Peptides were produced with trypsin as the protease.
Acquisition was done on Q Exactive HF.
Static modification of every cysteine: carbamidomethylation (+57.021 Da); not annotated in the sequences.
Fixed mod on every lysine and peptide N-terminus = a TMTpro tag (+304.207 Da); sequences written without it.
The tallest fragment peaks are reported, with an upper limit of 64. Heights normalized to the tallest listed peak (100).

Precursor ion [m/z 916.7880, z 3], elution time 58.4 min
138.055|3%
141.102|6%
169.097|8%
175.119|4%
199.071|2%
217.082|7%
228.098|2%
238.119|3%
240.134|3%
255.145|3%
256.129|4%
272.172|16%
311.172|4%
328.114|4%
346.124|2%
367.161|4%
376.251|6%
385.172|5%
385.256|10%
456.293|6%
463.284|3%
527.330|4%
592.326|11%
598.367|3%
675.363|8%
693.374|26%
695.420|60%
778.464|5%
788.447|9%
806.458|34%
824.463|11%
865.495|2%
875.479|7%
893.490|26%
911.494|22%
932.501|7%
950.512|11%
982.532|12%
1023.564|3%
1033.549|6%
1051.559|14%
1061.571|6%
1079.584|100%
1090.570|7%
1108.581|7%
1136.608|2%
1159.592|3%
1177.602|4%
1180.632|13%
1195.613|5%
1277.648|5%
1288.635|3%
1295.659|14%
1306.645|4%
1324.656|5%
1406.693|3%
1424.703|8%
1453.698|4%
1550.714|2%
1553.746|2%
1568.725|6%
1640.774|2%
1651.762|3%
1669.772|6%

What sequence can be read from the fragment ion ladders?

A precursor at m/z 916.7880 with charge 3+ means a neutral mass of 2747.342 Da.

y series read C-terminus first; origin at water plus a proton (19.018):
y1 175.119: +156.101 = R
y2 272.172: +97.053 = P
y3 385.256: +113.084 = L/I
y4 456.293: +71.037 = A
y5 527.330: +71.037 = A
y6 598.367: +71.037 = A
y7 695.420: +97.053 = P
y8 824.463: +129.043 = E
y9 911.494: +87.031 = S
y10 982.532: +71.038 = A
y11 1079.584: +97.052 = P
y12 1180.632: +101.048 = T
y13 1295.659: +115.027 = D
y14 1424.703: +129.044 = E
y15 1553.746: +129.043 = E
y16 1640.774: +87.028 = S
MH+ exceeds the last y ion by 1107.58, corresponding to an unresolved gap

The b-ion series, read from the N-terminus, with a start of 1.007 (one proton):
b1 376.251: +375.244 = A with the terminal +304.21
b2 463.284: +87.033 = S
b3 592.326: +129.042 = E
b4 693.374: +101.048 = T
b5 806.458: +113.084 = L/I
b6 893.490: +87.032 = S
b7 950.512: +57.022 = G
b8 1051.559: +101.047 = T
b9 1108.581: +57.022 = G
b10 1195.613: +87.032 = S
b11 1324.656: +129.043 = E
b12 1453.698: +129.042 = E
b13 1568.725: +115.027 = D
b14 1669.772: +101.047 = T

matched_peptide = ASETLSGTGSEEDTPASEPAAALPR; calculated_mass = 2747.342 Da. Telling L from I takes more than these masses.

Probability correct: 99%
Peak assignments: 1079.58 = y(11); 695.42 = y(7); 806.46 = b(5); 893.49 = b(6); 693.37 = b(4); 911.49 = y(9); 272.17 = y(2); 1051.56 = b(8); 1295.66 = y(13); 1180.63 = y(12); 982.53 = y(10); 592.33 = b(3); 950.51 = b(7); 824.46 = y(8); 385.26 = y(3); 788.45 = b(5)-H2O; 675.36 = b(4)-H2O; 1424.70 = y(14); 169.10 = PA internal; 875.48 = b(6)-H2O; 1108.58 = b(9); 1090.57 = b(9)-H2O; 217.08 = SE internal; 932.50 = b(7)-H2O; 456.29 = y(4); 1669.77 = b(14); 1061.57 = y(11)-H2O; 1568.73 = b(13); 1033.55 = b(8)-H2O; 141.10 = PA-CO internal; 376.25 = b(1); 1324.66 = b(11); 1277.65 = y(13)-H2O; 385.17 = DTPA internal; 1195.61 = b(10); 778.46 = a(5); 527.33 = y(5); 1306.65 = b(11)-H2O; 1177.60 = b(10)-H2O; 175.12 = y(1); 1453.70 = b(12); 256.13 = PAS internal; 328.11 = SEE-H2O internal; 311.17 = PAAA internal; 1023.56 = a(8); 255.15 = y(2)-NH3; 1651.76 = b(14)-H2O; 598.37 = y(6); 240.13 = PAA internal; 1406.69 = y(14)-H2O; 463.28 = b(2); 238.12 = PAS-H2O internal; 1550.71 = b(13)-H2O; 1553.75 = y(15); 199.07 = SE-H2O internal; 346.12 = SEE internal; 1640.77 = y(16); 865.50 = a(6)